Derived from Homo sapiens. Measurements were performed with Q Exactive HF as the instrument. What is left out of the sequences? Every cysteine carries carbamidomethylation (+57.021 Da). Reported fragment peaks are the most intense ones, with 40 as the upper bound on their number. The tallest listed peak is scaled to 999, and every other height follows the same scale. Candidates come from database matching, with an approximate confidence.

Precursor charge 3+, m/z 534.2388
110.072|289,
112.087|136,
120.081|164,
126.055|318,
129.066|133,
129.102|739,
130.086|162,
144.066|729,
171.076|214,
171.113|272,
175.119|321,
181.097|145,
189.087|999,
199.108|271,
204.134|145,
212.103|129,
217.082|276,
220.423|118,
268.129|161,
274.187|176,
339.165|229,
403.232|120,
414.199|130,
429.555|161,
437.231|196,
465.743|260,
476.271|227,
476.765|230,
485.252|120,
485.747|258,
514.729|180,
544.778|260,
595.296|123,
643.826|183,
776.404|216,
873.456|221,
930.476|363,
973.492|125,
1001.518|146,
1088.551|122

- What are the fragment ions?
  F immonium at 120.081 | internal AG at 129.066 | y1-H2O at 129.102 | y1-NH3 at 130.086 | internal TP-CO at 171.113 | internal TP-H2O at 181.097 | a2 at 189.087 | internal TP at 199.108 | y2 at 204.134 | internal PN at 212.103 | b2 at 217.082 | internal PTSAG at 414.199 | y8-H3PO4++ at 437.231 | y9-H3PO4++ at 465.743 | y9++ at 514.729 | y11-H3PO4++ at 544.778 | y12-H3PO4++ at 595.296 | y13-H3PO4++ at 643.826 | y7-H3PO4 at 776.404 | y8-H3PO4 at 873.456 | y9-H3PO4 at 930.476 | y10-H3PO4 at 1001.518 | y11-H3PO4 at 1088.551

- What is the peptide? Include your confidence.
  DTPTSAGPNS(+79.97)FNKGK (confidence 99%)

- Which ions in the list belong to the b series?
  b2.

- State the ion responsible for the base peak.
  It is a2 at m/z 189.087: the first 2 residues (DT), charge 1+, minus CO.

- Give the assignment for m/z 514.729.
  m/z: 514.729 | Ion: y9++ | Description: the last 9 residues (GPNSFNKGK), charge 2+